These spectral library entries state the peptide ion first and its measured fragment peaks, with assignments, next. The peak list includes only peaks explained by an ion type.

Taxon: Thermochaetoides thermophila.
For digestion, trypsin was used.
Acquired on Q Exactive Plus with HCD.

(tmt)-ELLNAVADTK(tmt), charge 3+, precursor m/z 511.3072
143.1176 4 int. AV-CO
158.0925 2 int. NA-CO
159.0760 2 int. AD-CO
171.1125 3 int. AV
186.0869 2 int. NA
187.0711 3 int. AD
228.1335 2 int. LN
230.1699 13 whole tag
287.6730 3 y3-H2O 2+
323.1909 4 y4-H2O 2+
359.2119 6 b1
376.2746 28 y1
444.2996 2 a2
459.3138 2 y2-H2O
472.2955 28 b2
477.3222 51 y2
557.3838 2 a3
574.3391 9 y3-H2O
585.3798 34 b3
592.3494 50 y3
645.3754 14 y4-H2O
663.3865 87 y4
671.4281 4 a4
699.4226 99 b4
742.4649 13 a5
753.4337 1 b5-NH3
762.4549 7 y5
770.4597 100 b5
833.4877 2 y6
869.5289 9 b6
Match probability: 99%

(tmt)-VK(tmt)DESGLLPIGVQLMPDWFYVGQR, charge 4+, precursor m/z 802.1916
101.0700 4 immonium Q
120.0800 3 immonium F
159.0905 3 immonium W
175.1178 5 y1
183.1479 5 int. LP-CO
211.1427 3 int. LP
213.0857 5 int. PD
230.1688 5 whole tag
268.1653 13 int. PIG
360.1974 5 y3
367.2315 4 int. PIGV
399.1648 4 int. PDW
401.2639 3 b3 2+
459.2657 4 y4
495.2910 7 int. PIGVQ
537.8119 4 b6 2+
584.2804 5 y9 2+
594.3538 24 b7 2+
622.3280 8 y5
650.8957 100 b8 2+
699.4221 7 b9 2+
755.9641 24 b10 2+
769.3979 7 y6
784.4748 61 b11 2+
834.0090 24 b12 2+
898.0381 20 b13 2+
954.5847 8 b14 2+
955.4738 21 y7
1070.5027 8 y8
1167.5542 78 y9
1187.7030 5 b7
1298.5941 14 y10
1300.7858 20 b8
1411.6796 6 y11
Match probability: 99%